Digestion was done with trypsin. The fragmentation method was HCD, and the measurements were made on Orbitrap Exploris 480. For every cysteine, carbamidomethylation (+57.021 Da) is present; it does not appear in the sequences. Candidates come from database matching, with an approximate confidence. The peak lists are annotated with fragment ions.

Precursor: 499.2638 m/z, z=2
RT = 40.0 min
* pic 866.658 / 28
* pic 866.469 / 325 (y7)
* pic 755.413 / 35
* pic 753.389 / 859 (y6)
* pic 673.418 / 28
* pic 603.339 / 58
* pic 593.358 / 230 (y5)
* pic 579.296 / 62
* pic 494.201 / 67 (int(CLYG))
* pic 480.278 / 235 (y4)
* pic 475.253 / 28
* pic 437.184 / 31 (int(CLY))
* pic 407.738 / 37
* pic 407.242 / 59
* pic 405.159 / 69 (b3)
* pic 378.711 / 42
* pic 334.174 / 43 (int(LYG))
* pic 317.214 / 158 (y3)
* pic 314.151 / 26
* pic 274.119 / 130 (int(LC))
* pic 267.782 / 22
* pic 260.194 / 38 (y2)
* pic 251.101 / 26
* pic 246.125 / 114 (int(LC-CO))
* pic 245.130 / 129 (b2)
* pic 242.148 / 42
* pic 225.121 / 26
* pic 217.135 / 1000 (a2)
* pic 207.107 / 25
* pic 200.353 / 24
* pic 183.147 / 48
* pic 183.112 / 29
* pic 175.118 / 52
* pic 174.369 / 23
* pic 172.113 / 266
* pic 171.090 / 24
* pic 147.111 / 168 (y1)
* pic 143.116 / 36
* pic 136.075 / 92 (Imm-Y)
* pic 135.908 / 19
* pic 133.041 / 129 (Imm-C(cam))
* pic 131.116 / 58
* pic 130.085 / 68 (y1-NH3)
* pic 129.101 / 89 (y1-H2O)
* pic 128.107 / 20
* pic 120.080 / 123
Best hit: MLCLYGLK - 0.99
Modifications: only the fixed ones
Elemental formula: C45H76N10O11S2
Theoretical neutral mass: 996.5136 Da
Intensity explained: 76%
Backbone bonds with an ion: 7 of 7
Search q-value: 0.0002
Observed mass: 996.513 Da
Residues whose order the peaks leave open: none